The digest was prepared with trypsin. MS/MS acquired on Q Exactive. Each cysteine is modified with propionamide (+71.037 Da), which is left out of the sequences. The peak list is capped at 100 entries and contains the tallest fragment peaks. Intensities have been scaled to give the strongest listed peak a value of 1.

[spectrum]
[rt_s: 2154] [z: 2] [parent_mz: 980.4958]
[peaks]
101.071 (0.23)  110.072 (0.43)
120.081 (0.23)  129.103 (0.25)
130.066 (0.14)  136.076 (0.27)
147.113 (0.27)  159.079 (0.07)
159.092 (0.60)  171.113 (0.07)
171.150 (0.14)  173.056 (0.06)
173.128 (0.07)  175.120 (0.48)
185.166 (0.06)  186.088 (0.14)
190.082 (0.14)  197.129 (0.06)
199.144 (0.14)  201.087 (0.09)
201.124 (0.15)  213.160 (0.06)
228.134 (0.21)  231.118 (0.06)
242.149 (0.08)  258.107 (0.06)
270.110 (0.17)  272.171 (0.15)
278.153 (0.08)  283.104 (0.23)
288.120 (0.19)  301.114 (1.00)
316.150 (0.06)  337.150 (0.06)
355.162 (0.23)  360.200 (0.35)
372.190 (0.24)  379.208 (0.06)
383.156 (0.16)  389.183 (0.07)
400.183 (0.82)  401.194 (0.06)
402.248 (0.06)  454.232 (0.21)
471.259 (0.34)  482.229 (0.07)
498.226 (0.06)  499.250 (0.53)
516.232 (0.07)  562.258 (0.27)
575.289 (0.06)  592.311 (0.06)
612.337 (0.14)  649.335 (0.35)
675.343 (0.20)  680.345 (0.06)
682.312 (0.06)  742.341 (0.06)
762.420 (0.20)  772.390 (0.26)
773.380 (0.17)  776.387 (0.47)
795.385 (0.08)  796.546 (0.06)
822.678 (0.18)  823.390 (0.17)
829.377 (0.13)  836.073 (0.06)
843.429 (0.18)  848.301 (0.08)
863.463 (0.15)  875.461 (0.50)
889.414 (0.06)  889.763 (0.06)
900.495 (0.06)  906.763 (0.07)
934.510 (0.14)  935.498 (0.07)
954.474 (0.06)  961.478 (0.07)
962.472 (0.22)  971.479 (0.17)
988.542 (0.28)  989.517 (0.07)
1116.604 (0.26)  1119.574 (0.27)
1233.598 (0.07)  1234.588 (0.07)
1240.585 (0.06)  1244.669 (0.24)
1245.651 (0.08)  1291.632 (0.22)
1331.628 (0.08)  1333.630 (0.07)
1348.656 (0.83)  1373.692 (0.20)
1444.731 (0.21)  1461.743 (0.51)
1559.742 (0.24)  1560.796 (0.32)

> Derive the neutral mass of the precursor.
1958.977 Da, obtained as 2 × (m/z − 1.00728).

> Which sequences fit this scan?
AESIDAEQQIVTLSDGQR
Estimated probability: 0.90

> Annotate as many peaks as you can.
175.120 (y1), 360.200 (y3), 562.258 (y5), 675.343 (y6), 776.387 (y7), 875.461 (y8), 988.542 (y9), 1116.604 (y10), 1244.669 (y11), 1373.692 (y12), 1444.731 (y13), 201.087 (b2), 288.120 (b3), 516.232 (b5), 270.110 (b3-18), 498.226 (b5-18), 971.479 (precursor-18^2), 301.114 (internal DGQ), 316.150 (internal SID), 499.250 (internal EQQI), 101.071 (immonium Q)

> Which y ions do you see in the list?
y1, y3, y5, y6, y7, y8, y9, y10, y11, y12 and y13.

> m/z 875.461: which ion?
Identity of m/z 875.461: y8 - the last 8 residues (VTLSDGQR), charge 1+.

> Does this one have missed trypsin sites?
No.